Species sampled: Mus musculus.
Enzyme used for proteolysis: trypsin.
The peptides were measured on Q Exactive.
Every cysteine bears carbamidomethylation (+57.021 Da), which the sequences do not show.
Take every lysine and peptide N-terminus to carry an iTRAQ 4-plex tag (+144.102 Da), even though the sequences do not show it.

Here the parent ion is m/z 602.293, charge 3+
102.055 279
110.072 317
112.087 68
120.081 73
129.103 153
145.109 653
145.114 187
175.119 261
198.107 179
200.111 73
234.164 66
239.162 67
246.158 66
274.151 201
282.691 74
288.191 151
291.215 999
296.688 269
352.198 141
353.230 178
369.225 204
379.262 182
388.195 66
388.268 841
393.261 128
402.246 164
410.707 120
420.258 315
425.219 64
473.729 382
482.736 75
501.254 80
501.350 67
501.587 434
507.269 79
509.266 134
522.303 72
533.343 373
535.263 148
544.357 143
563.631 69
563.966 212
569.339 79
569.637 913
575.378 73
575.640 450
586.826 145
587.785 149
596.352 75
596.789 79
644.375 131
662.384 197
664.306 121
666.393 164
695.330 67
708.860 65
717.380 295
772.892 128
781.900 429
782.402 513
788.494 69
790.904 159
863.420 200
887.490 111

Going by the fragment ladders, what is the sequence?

From precursor m/z 602.293 and charge 3+, the neutral mass comes to 1803.857 Da.

The y ions, taken from the C-terminus, build up from water plus a proton (19.018):
y1 291.215: +272.197 = K(+144.10)
y2 420.258: +129.043 = E
y3 533.343: +113.085 = L/I
y4 662.384: +129.041 = E
Subtract the last y ion from the whole peptide (MH+): 1142.48 = a stretch of undetermined residues

b series | from N-terminus | start H+ (1.007):
b1 274.151: +273.144 = E with the terminal +144.10
b2 388.195: +114.044 = N
b3 535.263: +147.068 = F
b4 664.306: +129.043 = E

Across the two ladders, b 664.306 to the complement of y 662.384: 479.18 = a stretch of undetermined residues

Reading, N- to C-terminus: ENFE<479.18>ELEK (unresolved stretches are given as masses). L stands for leucine or isoleucine, which have the same mass.

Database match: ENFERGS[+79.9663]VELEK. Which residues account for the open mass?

The gap of 479.18 is RGS[+79.9663]V, calculated 479.189.
Its calculated mass is 1803.865 Da, and the precursor gives 1803.857.

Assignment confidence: high, 99%
What each peak is: {"immonium E": 102.055, "immonium R-NH3": 112.087, "immonium F": 120.081, "intact tag": 145.109, "a1": 246.158, "b1": 274.151, "y1": 291.215, "b2": 388.195, "y2-H2O": 402.246, "b5++": 410.707, "y2": 420.258, "b7-H3PO4++": 473.729, "a3": 507.269, "y8-H3PO4++": 522.303, "y3": 533.343, "b3": 535.263, "prec-H3PO4+++": 569.637, "y9-H3PO4++": 586.826, "b9-H3PO4++": 587.785, "y4-H2O": 644.375, "y4": 662.384, "b4": 664.306, "y11-H3PO4++": 717.380, "y7-H3PO4": 887.490}